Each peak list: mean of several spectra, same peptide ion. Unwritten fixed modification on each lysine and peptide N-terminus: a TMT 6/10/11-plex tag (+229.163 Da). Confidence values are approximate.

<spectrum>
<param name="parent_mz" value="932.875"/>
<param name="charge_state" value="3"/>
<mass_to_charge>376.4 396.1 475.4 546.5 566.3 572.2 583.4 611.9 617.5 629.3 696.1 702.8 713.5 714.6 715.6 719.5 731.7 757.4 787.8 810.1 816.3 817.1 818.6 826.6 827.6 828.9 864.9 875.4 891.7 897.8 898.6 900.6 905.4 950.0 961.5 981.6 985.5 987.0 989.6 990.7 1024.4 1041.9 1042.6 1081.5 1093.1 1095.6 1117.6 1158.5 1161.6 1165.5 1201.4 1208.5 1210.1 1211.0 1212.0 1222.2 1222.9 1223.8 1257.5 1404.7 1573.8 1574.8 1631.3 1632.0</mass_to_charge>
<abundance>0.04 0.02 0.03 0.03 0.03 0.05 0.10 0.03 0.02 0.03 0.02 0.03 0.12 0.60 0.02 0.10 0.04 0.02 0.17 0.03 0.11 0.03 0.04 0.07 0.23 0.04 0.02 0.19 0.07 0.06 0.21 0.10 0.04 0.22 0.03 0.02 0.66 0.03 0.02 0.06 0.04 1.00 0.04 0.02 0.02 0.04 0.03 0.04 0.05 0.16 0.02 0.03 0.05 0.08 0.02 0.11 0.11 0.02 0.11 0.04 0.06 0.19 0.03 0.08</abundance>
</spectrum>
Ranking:
1. TFAAVGVDPAVM(ox)GIGPAVAIPAAVK [near certain, 99%]
Modifications: oxidation on M12; Chemical formula: C123[13C]8H216N28[15N]2O34S; Calculated monoisotopic mass: 2795.6025 Da; Bonds covered: 17 of 24; Stretches of unproven order: T1-V5, G6-V7, P9-A10, P16-A17
Explained peaks: b20^2 (1041.9), b19^2 (985.5), y5 (714.6), y6 (827.6), b18^2 (950.0), y7 (898.6), b14 (1574.8), b7 (875.4), b14^2 (787.8), y10 (1165.5), b15^2 (816.3), b11 (1257.5), y11 (1222.9), b17^2 (900.6), y10^2 (583.4), b5 (719.5), b15 (1632.0), b17-H2O^2 (891.7), b8 (990.7), b10 (1158.5), b13^2 (731.7), b12 (1404.7), y1 (376.4), y3 (546.5), y2 (475.4), y18^2 (961.5), y5 M+1 (715.6), y4 (617.5), y11 M+1 (1223.8)

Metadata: Sample species: Zea mays. For these spectra the fragmentation method was CID. Expect fragment mass errors of up to 0.5 m/z.